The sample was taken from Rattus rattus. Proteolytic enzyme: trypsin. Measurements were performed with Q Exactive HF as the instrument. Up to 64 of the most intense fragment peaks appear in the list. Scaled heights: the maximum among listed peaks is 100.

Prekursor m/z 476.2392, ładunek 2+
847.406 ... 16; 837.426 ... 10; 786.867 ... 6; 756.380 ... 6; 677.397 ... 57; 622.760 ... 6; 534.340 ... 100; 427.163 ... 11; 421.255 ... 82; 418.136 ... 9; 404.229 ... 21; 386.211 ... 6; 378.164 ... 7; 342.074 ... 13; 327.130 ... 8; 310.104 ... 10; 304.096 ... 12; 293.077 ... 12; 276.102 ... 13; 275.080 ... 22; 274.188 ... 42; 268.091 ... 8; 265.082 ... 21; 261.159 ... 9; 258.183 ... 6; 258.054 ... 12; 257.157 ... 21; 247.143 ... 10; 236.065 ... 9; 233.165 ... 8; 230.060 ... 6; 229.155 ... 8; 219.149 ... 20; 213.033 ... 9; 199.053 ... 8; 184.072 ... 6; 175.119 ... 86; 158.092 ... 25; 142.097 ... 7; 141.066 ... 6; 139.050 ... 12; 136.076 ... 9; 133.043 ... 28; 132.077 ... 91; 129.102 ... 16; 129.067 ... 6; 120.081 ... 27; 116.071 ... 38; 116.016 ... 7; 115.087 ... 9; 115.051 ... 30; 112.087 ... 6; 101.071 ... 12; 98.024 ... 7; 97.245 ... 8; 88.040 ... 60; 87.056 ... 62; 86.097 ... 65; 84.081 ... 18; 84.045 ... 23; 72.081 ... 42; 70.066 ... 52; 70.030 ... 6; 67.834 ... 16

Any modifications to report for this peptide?
Yes. To report: carbamidomethylation on C2 and methylation on E3.

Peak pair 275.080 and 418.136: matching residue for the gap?
The residue mass of glutamate (E) with methylation is 143.058, which matches the gap of 143.056.

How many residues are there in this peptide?
The peptide is 7 residues long.

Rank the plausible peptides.
NC[Carbamidomethyl]E[Methyl]LFVR (90%)

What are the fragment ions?
534.340 y_4, 175.119 y_1, 421.255 y_3, 86.097 immonium L/I, 87.056 a_1, 677.397 y_5, 72.081 immonium V, 274.188 y_2, 133.043 immonium C(cam), 120.081 immonium F, 158.092 y_1-NH3, 275.080 b_2, 404.229 y_3-NH3, 257.157 y_2-NH3, 219.149 internal FV-CO, 276.102 internal C[Carbamidomethyl]E[Methyl]-CO, 304.096 internal C[Carbamidomethyl]E[Methyl], 258.054 b_2-NH3, 247.143 internal FV, 837.426 y_6, 261.159 internal LF, 418.136 b_3, 233.165 internal LF-CO, 112.087 immonium R-NH3

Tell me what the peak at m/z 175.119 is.
The identity of the m/z 175.119 peak is y_1: the last residue (R), charge 1+.

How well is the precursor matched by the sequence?
The error is -0.6 ppm, given a calculated m/z of 476.2395.

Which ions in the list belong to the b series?
b2 and b3.